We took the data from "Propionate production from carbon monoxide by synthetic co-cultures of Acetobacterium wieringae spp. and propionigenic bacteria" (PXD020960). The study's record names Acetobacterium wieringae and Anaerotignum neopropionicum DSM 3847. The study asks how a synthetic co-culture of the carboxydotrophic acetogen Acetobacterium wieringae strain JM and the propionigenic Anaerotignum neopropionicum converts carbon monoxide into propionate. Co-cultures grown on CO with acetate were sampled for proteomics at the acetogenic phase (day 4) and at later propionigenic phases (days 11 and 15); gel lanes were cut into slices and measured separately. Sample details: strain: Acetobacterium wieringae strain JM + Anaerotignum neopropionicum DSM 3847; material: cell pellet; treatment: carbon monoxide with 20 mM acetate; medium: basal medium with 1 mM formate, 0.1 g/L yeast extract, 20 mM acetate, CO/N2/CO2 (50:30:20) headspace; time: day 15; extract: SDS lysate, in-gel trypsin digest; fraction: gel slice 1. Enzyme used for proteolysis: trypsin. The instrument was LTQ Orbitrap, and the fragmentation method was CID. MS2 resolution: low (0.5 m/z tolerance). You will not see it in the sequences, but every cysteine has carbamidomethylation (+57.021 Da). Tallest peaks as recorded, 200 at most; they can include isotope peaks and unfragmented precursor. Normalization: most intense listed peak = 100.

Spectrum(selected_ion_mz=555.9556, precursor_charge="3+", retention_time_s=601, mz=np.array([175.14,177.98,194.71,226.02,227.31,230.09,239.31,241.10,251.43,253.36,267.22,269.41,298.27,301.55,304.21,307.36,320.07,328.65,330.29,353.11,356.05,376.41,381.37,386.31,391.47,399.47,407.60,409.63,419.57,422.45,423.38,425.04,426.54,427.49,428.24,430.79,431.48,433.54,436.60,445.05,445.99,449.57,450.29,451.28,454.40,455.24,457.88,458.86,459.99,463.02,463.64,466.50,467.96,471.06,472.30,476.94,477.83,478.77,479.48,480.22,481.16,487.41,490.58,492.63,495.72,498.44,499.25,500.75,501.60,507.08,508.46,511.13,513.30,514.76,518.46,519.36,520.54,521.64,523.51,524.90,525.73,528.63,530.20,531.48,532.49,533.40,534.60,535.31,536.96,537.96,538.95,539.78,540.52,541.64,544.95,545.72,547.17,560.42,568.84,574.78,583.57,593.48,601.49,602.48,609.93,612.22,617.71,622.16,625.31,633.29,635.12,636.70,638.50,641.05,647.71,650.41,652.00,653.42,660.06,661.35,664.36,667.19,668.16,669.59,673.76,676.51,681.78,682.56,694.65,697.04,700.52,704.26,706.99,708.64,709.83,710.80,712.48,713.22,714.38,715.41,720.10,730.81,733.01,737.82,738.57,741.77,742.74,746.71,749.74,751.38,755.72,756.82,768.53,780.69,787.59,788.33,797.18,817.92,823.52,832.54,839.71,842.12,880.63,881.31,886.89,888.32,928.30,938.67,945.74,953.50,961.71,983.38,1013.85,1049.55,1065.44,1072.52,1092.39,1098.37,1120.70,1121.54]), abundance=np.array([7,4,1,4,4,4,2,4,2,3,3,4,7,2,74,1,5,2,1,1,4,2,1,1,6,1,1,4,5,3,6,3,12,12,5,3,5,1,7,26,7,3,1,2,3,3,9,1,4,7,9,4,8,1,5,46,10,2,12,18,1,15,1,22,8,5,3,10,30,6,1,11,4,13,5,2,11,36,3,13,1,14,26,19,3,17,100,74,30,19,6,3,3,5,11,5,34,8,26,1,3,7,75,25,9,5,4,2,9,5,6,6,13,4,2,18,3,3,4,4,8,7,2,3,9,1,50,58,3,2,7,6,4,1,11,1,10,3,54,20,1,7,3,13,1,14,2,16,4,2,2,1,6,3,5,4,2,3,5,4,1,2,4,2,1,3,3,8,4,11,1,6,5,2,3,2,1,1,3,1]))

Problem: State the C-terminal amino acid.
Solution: The residue is arginine (R).

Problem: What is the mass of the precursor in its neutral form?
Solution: Evaluating 3 × (m/z − 1.00728) gives 1664.845 Da.

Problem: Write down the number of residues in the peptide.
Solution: The peptide is 14 residues long.

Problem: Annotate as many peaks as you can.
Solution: 601.49 y5, 304.21 y2, 714.38 y6 or b6, 681.78 b12++, 476.94 y8++ or b8++, 568.84 b10++, 530.20 y4, 602.48 y5 13C, 533.40 b9++, 746.71 b13++, 426.54 y7++, 712.48 y12++, 625.31 y11-H2O++, 467.96 b8-H2O++ or y8-H2O++, 175.14 y1

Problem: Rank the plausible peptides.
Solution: NKRPAM[Oxidation]THLAPEER - 99%

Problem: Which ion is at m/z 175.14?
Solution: mz=175.14; ion=y1; description=the last residue (R), charge 1+